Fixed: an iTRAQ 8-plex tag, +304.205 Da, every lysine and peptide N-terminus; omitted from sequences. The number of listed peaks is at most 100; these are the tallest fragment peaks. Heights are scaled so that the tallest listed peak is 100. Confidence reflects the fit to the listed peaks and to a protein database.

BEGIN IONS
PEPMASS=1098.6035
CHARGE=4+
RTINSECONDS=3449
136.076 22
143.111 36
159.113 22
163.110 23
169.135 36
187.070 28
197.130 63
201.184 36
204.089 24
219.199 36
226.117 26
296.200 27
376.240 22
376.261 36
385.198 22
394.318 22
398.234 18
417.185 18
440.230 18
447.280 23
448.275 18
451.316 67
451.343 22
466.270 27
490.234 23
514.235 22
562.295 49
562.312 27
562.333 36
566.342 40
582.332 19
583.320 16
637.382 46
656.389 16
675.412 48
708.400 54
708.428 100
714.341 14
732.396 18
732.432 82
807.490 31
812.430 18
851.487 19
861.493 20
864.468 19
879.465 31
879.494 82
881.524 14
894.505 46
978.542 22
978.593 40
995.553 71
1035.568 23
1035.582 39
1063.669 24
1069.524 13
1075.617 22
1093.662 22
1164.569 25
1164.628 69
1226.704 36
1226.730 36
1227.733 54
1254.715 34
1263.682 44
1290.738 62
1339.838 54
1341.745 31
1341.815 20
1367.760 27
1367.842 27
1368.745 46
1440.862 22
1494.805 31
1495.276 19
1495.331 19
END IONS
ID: AADLGFVGEVEQVDPSVLRPLIASGYIPVVTSVAADK
How sure: 90%
Formula: C185[13C]14H324N48[15N]2O60; Calculated mass: 4390.4249 Da; Mass error: -9.1 ppm; Explained intensity: 38%; Bond coverage: 17 of 36; Precursor neutral mass: 4390.385 Da
Peak identities:
136.076: Imm-Y
447.280: b2
451.316: y1
562.312: b3
566.342: y2
637.382: y3
708.428: y4
732.432: b5
807.490: y5
851.487: a6
861.493: b6-H2O
879.494: b6
894.505: y6
978.542: b7
995.553: y7
1035.582: b8
1164.628: b9
1263.682: b10
1290.738: y10
1494.805: b26^2+

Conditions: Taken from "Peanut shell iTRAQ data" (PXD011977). The sample is from Arachis hypogaea. Peptides were generated by digestion with trypsin. Source instrument: TripleTOF 5600.